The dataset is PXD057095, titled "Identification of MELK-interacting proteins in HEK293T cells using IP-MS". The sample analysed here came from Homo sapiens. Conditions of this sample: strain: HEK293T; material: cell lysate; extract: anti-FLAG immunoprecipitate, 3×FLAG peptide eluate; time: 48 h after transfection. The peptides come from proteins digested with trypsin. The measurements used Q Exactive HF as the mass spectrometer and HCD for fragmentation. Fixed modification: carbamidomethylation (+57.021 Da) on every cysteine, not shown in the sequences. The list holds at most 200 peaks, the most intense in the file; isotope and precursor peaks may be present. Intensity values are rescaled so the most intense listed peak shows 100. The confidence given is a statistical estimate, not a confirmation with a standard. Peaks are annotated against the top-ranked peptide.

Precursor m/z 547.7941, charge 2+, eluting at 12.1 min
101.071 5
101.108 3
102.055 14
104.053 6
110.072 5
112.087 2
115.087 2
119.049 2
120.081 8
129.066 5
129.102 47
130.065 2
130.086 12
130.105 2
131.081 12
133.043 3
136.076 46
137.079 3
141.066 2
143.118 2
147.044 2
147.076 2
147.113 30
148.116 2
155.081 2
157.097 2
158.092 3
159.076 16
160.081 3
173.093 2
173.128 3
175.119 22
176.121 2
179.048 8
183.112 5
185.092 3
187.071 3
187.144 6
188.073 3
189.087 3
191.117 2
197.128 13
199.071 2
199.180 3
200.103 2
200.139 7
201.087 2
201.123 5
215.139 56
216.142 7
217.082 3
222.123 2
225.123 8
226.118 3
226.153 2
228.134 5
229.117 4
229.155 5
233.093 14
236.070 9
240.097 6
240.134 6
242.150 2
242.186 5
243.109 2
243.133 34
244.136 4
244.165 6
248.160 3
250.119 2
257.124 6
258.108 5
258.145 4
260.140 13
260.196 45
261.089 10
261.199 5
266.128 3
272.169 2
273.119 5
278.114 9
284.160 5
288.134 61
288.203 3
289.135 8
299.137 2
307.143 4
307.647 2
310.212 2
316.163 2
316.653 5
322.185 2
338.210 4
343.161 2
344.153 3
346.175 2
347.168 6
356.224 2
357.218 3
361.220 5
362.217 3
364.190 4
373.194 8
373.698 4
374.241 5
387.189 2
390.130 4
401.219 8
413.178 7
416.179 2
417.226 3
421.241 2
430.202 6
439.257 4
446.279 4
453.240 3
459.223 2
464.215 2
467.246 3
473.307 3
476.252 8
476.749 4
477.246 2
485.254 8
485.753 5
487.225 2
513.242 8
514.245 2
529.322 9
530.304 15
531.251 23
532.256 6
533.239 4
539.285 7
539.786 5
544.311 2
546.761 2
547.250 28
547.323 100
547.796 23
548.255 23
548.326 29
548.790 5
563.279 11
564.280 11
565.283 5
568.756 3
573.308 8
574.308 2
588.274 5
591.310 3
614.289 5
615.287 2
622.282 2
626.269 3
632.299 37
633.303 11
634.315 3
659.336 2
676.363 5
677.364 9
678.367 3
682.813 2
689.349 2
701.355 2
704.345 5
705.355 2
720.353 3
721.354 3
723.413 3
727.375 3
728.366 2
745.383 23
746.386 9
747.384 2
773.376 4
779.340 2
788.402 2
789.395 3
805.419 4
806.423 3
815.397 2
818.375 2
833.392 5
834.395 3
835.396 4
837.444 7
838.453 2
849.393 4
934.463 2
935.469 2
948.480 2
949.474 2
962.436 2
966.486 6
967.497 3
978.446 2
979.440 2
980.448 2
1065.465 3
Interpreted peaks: 147.11 [y1 +K], 260.20 [y2 +L], 374.24 [y3 +N], 473.31 [y4 +V], 723.41 [y6 +SY], 837.44 [y7 +N], 966.49 [y8 +E], 258.15 [b2 +KE], 459.22 [b4 +NS], 622.28 [b5 +Y], 721.35 [b6 +V], 835.40 [b7 +N], 948.48 [b8 +L], 129.10 [y1-H2O], 130.09 [y1-NH3], 242.19 [y2-H2O], 357.22 [y3-NH3], 240.13 [b2-H2O], 818.38 [b7-NH3], 101.11 [a1], 539.29 [precursor-NH3^2], 547.80 [precursor^2], 102.06 [imm E], 136.08 [imm Y], 130.11 [y1-H2O+i], 137.08 [imm Y+i], 148.12 [y1+i], 261.20 [y2+i], 539.79 [precursor-NH3^2+i], 838.45 [y7+i], 967.50 [y8+i]
Best hit: KENSYVNLK
Probability correct: 0.99
Modified residues: none
Elemental formula: C48H79N13O16
Calculated monoisotopic mass: 1093.5768 Da
Bond coverage: 8 of 8
Neutral mass: 1093.574 Da